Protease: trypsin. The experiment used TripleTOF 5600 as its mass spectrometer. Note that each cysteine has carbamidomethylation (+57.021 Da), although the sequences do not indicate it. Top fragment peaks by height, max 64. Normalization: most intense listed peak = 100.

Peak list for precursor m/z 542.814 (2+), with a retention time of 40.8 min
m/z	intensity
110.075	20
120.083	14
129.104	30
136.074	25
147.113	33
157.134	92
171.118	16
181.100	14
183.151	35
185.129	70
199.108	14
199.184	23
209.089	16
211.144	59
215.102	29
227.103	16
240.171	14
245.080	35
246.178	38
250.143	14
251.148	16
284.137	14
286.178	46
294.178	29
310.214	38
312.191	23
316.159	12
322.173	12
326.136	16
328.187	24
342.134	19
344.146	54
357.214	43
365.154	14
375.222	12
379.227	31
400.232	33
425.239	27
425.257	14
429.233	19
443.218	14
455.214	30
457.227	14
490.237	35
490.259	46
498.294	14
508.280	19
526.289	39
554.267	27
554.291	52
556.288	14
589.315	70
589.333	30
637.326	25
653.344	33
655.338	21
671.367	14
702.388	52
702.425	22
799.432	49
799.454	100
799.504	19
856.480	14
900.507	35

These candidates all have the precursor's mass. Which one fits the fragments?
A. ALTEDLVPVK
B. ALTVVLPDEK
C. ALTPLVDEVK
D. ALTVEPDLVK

The answer is C.

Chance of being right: 99%
Marked peaks:
147.113: y1+
246.178: y2+
375.222: y3+
490.259: y4+
589.315: y5+
799.454: y7+
400.232: y7++
900.507: y8+
185.129: b2+
286.178: b3+
129.104: y1-H2O+
357.214: y3-H2O+
498.294: y9-H2O++
157.134: a2+
310.214: int. PLV
312.191: int. LTP
326.136: int. VDE-H2O
328.187: int. LVD
344.146: int. VDE
425.239: int. PLVD
443.218: int. VDEV
457.227: int. LVDE